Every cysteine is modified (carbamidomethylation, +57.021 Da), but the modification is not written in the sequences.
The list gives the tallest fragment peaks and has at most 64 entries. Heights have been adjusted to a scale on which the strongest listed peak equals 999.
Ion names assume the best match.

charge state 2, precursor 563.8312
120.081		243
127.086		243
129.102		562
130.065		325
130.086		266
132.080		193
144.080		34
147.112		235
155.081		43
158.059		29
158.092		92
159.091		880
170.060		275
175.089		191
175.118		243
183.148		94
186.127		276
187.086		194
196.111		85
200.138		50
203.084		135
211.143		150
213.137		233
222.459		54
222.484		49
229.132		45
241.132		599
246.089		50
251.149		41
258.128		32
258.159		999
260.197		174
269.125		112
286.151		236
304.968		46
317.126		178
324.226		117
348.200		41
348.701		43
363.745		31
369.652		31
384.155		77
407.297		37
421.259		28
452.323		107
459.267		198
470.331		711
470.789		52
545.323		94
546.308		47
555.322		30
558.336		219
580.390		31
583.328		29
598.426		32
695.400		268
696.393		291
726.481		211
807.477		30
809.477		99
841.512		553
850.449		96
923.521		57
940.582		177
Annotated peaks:
129.102: y1-H2O
130.086: y1-NH3
147.112: y1
159.091: immonium W
183.148: internal PL-CO
200.138: internal AK
211.143: internal PL
258.159: a2
260.197: y2
286.151: b2
324.226: internal PLL
363.745: y7++
421.259: y8++
452.323: y4-H2O
470.331: y4
470.789: y9++
555.322: p-NH3++
598.426: y5
726.481: y7
841.512: y8
850.449: b8-NH3
940.582: y9
Possible identities:
1) WVDGAKPLLK (0.99)
Molecular formula: C54H87N13O13 | Monoisotopic mass: 1125.6546 Da | Mass error: -6.0 ppm | Intensity explained: 51% | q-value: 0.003 | Protein match: Dedicator of cytokinesis protein 11 (Dock11, A2AF47) | Species: Mus musculus

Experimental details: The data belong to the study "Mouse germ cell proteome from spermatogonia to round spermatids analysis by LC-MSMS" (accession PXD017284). Species sampled: Mus musculus. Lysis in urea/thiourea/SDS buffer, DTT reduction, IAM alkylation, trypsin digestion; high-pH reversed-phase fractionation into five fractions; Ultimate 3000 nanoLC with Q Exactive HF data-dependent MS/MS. Proteins were cut into peptides with trypsin. Peptides were fragmented with HCD and the spectra were recorded on Q Exactive HF.